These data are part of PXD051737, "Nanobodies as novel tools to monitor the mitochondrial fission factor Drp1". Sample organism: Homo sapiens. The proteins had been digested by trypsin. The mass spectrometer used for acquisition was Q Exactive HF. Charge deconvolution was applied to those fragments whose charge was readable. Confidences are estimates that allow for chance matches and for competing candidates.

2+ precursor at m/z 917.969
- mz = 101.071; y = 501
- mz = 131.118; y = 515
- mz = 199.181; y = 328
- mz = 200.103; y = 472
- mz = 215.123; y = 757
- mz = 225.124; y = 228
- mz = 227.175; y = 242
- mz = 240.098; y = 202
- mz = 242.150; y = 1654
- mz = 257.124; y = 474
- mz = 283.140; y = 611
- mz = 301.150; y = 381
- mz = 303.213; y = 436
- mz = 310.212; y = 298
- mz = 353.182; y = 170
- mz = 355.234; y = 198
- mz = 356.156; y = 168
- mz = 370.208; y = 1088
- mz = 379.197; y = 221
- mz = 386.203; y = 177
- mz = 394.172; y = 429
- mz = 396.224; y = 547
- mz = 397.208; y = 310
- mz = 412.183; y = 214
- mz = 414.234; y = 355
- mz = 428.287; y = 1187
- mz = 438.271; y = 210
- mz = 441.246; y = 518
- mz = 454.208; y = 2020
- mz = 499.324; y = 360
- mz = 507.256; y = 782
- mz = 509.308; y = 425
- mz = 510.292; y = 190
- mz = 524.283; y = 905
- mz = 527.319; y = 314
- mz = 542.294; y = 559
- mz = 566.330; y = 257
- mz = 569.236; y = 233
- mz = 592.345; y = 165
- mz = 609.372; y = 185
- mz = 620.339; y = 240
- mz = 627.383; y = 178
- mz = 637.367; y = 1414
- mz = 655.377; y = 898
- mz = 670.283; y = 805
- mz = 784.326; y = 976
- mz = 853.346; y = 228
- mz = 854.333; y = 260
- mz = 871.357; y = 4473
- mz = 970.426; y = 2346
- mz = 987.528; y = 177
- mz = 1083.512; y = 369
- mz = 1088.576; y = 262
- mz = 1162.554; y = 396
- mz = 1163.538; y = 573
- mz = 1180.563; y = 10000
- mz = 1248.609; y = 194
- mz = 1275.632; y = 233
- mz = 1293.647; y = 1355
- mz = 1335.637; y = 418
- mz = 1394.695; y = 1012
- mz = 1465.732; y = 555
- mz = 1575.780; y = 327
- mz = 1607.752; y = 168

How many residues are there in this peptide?
16 residues.

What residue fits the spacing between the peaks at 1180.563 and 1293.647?
The spacing comes out at 113.084. That corresponds to leucine or isoleucine (L/I), residue mass 113.084.

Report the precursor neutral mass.
It comes to 1833.923 Da, via (m/z − 1.00728) × 2.

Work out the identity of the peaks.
{"y2 +RK": 303.21, "y3 +C[+47.9847]": 454.21, "y4 +D": 569.24, "y5 +T": 670.28, "y6 +N": 784.33, "y7 +S": 871.36, "y8 +V": 970.43, "y9 +I": 1083.51, "y10 +P": 1180.56, "y11 +L": 1293.65, "y12 +T": 1394.70, "y13 +A": 1465.73, "b2 +LQ": 242.15, "b3 +Q": 370.21, "b4 +A": 441.25, "b5 +T": 542.29, "b6 +L": 655.38, "y7-H2O": 853.35, "y7-NH3": 854.33, "y10-H2O": 1162.55, "y10-NH3": 1163.54, "y11-H2O": 1275.63, "y14-H2O": 1575.78, "b2-NH3": 225.12, "b3-NH3": 353.18, "b5-H2O": 524.28, "b6-H2O": 637.37, "a6": 627.38, "QA internal": 200.10, "QQ internal": 257.12, "QAT-H2O internal": 283.14, "QAT internal": 301.15, "PIV internal": 310.21, "QATL internal": 414.23, "imm(Q)": 101.07}

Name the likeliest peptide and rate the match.
LQQATLPIVSNTDC[+47.9847]RK
Confidence: probable

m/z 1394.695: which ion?
The peak at m/z 1394.695 is y12: the last 12 residues (TLPIVSNTDCRK), charge 1+.